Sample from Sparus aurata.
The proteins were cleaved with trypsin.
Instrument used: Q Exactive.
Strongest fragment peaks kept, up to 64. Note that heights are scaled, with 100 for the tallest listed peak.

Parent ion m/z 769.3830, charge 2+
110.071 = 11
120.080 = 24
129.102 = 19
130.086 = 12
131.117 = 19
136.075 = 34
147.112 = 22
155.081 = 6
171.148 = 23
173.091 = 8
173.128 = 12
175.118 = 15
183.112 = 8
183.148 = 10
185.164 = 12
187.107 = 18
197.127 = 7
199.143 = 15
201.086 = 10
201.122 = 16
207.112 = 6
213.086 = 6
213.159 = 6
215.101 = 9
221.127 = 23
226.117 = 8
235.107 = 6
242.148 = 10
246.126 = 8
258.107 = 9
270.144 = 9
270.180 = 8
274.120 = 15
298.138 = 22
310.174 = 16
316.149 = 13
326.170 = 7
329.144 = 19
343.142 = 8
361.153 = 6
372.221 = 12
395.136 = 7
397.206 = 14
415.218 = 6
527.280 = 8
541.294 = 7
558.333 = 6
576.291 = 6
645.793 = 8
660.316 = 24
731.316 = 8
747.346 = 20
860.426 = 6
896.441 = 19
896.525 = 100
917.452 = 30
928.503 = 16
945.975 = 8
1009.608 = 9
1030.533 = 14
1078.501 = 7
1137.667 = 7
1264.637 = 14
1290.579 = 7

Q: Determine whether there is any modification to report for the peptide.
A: Yes, it is modified: carbamidomethylation on C2.

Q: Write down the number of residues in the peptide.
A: Peptide length = 14 residues.

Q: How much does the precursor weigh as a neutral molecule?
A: 1536.751 Da, the result of (m/z minus 1.00728) times 2.

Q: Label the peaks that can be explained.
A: 147.112 y1 | 660.316 y6 | 747.346 y7 | 860.426 y8 | 917.452 y9 | 1030.533 y10 | 1264.637 y12 | 274.120 b2 | 361.153 b3 | 129.102 y1-H2O | 130.086 y1-NH3 | 343.142 b3-H2O | 246.126 a2 | 395.136 int. C(+57.02)SF | 120.080 imm(F)

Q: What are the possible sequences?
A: LC(+57.02)SFLGLSPSAEEK [very strong]
Likely co-fragmented peptide: VVAEQIPQLVQGVR, charge 2, m/z 768.45; its peaks: 175.118 y1 | 199.143 b2 | 270.180 b3 | 527.280 b5 | 558.333 y5 | 896.525 y8 | 1009.608 y9 | 1137.667 y10